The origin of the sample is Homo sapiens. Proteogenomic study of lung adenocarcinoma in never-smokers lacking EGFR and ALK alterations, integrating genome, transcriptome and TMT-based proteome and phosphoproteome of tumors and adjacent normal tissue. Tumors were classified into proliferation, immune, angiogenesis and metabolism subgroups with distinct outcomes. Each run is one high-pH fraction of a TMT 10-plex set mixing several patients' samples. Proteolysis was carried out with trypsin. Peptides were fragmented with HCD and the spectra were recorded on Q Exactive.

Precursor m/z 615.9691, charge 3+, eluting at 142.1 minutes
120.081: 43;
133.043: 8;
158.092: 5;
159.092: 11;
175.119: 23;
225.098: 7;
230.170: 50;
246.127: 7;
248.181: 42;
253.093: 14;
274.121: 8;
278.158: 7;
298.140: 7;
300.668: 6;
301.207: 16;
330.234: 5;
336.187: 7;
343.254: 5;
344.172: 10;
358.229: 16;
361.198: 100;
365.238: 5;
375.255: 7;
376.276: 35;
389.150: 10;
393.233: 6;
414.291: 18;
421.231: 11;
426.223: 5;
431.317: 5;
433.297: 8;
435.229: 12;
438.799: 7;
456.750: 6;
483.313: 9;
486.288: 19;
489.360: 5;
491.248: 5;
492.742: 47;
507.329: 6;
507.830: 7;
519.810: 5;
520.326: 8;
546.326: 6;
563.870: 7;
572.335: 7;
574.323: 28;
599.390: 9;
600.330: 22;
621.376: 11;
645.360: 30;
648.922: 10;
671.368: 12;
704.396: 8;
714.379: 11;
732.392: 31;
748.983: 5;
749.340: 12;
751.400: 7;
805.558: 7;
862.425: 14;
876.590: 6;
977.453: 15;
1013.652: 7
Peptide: (+229.16)-ALC(+57.02)ASHDIC(+57.02)IDWR, 99%
Calculated mass: 1844.8865 Da; Error: -0.5 ppm; Share of listed intensity explained: 56%; Backbone bonds with an ion: 10 of 12; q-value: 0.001; Source protein: Mucin-5AC (MUC5AC, P98088); Protein positions: 5193-5205; Protein's organism: Homo sapiens; Order taken from the database: C9-D11
Fragment ions: C(cam) immonium at 133.043, y1-NH3 at 158.092, W immonium at 159.092, y1 at 175.119, internal-SH at 225.098, cleaved tag at 230.170, internal-LC(+57.02)-CO at 246.127, internal-HD at 253.093, internal-LC(+57.02) at 274.121, b1 at 301.207, y2-NH3 at 344.172, y2 at 361.198, internal-DIC(+57.02) at 389.150, b2 at 414.291, b6-H2O 2+ at 426.223, b6 2+ at 435.229, b7 2+ at 492.742, a3 at 546.326, b3 at 574.323, b4 at 645.360, a5 at 704.396, b5-H2O at 714.379, b5 at 732.392, y5 at 749.340, y6 at 862.425, y7 at 977.453